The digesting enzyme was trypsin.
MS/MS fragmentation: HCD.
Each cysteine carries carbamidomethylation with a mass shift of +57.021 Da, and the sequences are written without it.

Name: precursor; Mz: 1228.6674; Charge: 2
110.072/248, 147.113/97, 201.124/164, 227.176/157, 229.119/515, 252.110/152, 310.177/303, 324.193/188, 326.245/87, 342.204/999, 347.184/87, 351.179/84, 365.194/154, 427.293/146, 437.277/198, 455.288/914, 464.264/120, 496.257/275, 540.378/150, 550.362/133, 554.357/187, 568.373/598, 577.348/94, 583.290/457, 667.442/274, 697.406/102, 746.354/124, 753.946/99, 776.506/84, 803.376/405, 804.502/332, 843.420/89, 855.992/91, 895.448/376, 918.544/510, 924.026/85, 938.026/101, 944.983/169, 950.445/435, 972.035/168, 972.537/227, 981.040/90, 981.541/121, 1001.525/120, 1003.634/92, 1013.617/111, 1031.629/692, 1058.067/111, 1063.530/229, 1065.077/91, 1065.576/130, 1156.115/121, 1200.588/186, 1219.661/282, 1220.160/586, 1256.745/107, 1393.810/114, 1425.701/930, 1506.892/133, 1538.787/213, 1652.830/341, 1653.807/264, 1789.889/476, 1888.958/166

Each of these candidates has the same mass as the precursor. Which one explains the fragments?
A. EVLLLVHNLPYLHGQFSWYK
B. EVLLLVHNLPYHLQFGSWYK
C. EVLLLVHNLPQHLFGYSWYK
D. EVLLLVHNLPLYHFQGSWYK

C, that is, EVLLLVHNLPQHLFGYSWYK. Matched b and y ions: 22 for A, 22 for B, 33 for C and 22 for D.

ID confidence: firm
Matched peaks: {"y1": 147.113, "y2": 310.177, "y3": 496.257, "y4": 583.290, "y5": 746.354, "y6": 803.376, "y7": 950.445, "y8": 1063.530, "y9": 1200.588, "y11": 1425.701, "y12": 1538.787, "y13": 1652.830, "y14": 1789.889, "y14 2+": 895.448, "y15": 1888.958, "y15 2+": 944.983, "y16 2+": 1001.525, "y17 2+": 1058.067, "b2": 229.119, "b3": 342.204, "b4": 455.288, "b5": 568.373, "b6": 667.442, "b7": 804.502, "b8": 918.544, "b9": 1031.629, "b11": 1256.745, "b12": 1393.810, "b12 2+": 697.406, "b13": 1506.892, "b13 2+": 753.946, "b15 2+": 855.992, "b17 2+": 981.040, "b3-H2O": 324.193, "b4-H2O": 437.277, "b5-H2O": 550.362, "b9-H2O": 1013.617, "b17-H2O 2+": 972.035, "b18-H2O 2+": 1065.077, "b18-NH3 2+": 1065.576, "a2": 201.124, "a4": 427.293, "a5": 540.378, "a7": 776.506, "a9": 1003.634, "parent-H2O 2+": 1219.661, "parent-NH3 2+": 1220.160, "LL internal": 227.176, "HN internal": 252.110, "VLL internal": 326.245, "VHN internal": 351.179, "HNL internal": 365.194, "LVHN internal": 464.264, "immonium H": 110.072, "b17-H2O 2+ 13C": 972.537, "b17 2+ 13C": 981.541}